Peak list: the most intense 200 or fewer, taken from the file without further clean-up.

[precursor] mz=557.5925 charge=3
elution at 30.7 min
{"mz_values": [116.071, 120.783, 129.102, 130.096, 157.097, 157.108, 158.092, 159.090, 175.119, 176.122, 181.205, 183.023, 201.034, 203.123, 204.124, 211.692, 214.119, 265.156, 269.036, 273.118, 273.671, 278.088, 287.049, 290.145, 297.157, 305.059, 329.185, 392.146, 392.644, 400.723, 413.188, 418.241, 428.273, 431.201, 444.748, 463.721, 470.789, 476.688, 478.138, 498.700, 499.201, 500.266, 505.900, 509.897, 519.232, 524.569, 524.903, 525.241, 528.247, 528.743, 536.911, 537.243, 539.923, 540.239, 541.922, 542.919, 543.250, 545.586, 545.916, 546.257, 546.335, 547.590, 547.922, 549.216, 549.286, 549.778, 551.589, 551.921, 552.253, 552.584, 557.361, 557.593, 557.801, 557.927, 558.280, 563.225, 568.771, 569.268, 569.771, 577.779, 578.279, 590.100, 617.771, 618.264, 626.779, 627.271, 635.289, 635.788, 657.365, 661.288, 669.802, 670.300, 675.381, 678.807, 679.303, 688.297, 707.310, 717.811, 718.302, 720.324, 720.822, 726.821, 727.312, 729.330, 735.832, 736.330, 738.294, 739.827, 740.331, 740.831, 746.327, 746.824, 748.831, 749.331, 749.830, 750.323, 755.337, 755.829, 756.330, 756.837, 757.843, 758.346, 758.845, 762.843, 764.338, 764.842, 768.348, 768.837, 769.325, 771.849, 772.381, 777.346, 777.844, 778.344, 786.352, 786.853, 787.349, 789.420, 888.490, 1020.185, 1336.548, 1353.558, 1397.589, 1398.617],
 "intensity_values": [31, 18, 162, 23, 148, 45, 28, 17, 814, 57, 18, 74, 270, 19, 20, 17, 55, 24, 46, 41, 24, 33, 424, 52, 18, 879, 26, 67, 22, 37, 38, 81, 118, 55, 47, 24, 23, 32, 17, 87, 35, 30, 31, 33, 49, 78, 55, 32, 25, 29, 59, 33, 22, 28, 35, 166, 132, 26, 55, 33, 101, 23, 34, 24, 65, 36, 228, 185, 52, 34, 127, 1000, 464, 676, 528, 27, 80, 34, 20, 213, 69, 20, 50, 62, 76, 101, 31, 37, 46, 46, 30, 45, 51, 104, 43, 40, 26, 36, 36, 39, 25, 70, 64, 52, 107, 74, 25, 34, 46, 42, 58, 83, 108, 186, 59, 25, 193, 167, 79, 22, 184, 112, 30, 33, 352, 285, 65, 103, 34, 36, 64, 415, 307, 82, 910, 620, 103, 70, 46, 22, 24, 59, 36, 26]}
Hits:
1) VGGTSDVEVNEKKDR, carrying a calcium ion in place of two protons (+37.947 Da) at an undetermined site [0.90]
Fragment annotation: 129.102 -> a2; 157.097 -> b2; 157.108 -> y1-H2O; 158.092 -> y1-NH3; 175.119 -> y1; 176.122 -> y1 13C; 214.119 -> b3; 265.156 -> y4-NH3(2+); 273.118 -> y2-NH3; 273.671 -> y4(2+); 290.145 -> y2; 297.157 -> b4-H2O; 329.185 -> y5-H2O(2+); 418.241 -> y3; 444.748 -> y7(2+); 519.232 -> y8-H2O(2+); 524.569 -> y14(3+); 524.903 -> y14(3+) 13C; 525.241 -> y14(3+) 13C2; 528.247 -> y8(2+); 528.743 -> y8(2+) 13C; 546.335 -> y4; 551.589 -> parent-H2O(3+); 551.921 -> parent-H2O(3+) 13C; 552.253 -> parent-H2O(3+) 13C2; 552.584 -> parent-H2O(3+) 13C3; 557.593 -> parent(3+); 557.927 -> parent(3+) 13C; 568.771 -> y9-H2O(2+); 569.268 -> y9-H2O(2+) 13C; 569.771 -> y9-H2O(2+) 13C2; 577.779 -> y9(2+); 578.279 -> y9(2+) 13C; 618.264 -> b12-H2O(2+); 626.779 -> y10-NH3(2+); 627.271 -> b12(2+); 635.289 -> y10(2+); 635.788 -> y10(2+) 13C; 657.365 -> y5-H2O; 669.802 -> y11-H2O(2+); 670.300 -> y11-NH3(2+); 675.381 -> y5; 678.807 -> y11(2+); 679.303 -> y11(2+) 13C; 720.324 -> y12-H2O(2+); 720.822 -> y12-H2O(2+) 13C; 729.330 -> y12(2+); 739.827 -> b14-H2O(2+); 740.331 -> b14-H2O(2+) 13C; 740.831 -> b14-H2O(2+) 13C2; 748.831 -> b14(2+); 749.331 -> y13-NH3(2+); 749.830 -> y13-NH3(2+) 13C; 757.843 -> y13(2+); 758.346 -> y13(2+) 13C; 758.845 -> y13(2+) 13C2; 777.346 -> y14-H2O(2+); 777.844 -> y14-H2O(2+) 13C; 778.344 -> y14-H2O(2+) 13C2; 786.352 -> y14(2+); 786.853 -> y14(2+) 13C; 787.349 -> y14(2+) 13C2; 789.420 -> y6; 888.490 -> y7

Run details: Species in the dataset: Homo sapiens and Mus musculus. Protease for the digest: trypsin. Spectra from Q Exactive.